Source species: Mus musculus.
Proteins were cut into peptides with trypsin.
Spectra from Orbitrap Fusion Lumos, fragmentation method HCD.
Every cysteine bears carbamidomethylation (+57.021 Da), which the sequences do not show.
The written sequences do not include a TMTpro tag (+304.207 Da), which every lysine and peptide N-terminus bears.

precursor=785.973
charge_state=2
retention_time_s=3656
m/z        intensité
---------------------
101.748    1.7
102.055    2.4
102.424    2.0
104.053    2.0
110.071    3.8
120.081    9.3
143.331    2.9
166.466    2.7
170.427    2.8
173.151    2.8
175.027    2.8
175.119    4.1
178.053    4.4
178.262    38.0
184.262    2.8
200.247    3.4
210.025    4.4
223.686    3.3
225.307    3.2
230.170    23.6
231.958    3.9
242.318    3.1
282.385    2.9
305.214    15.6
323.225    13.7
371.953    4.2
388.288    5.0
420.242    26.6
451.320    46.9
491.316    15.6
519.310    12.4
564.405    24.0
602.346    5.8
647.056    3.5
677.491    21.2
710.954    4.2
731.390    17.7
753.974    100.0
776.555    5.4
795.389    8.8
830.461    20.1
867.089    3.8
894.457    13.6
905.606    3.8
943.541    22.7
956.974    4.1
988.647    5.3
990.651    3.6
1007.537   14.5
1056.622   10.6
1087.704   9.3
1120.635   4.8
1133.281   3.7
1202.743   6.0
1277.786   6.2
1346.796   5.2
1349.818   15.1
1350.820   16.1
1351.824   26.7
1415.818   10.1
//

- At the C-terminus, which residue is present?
  Residue: lysine (K).

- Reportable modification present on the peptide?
  Yes. Modification(s): oxidation on M3.

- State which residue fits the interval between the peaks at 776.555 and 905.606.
  The spacing comes out at 129.051. That corresponds to glutamate (E), residue mass 129.043.

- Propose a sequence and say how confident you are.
  - DVM(ox)EVILK 99%

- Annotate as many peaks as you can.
  451.32  y1
564.41  y2
677.49  y3
776.56  y4
905.61  y5
420.24  b1
519.31  b2
795.39  b4
894.46  b5
1007.54  b6
1120.64  b7
1087.70  y7-CH4SO
602.35  b3-CH4SO
731.39  b4-CH4SO
830.46  b5-CH4SO
943.54  b6-CH4SO
1056.62  b7-CH4SO
491.32  a2
753.97  parent-CH4SO++
102.06  Imm-E
104.05  Imm-M
305.21  cleaved tag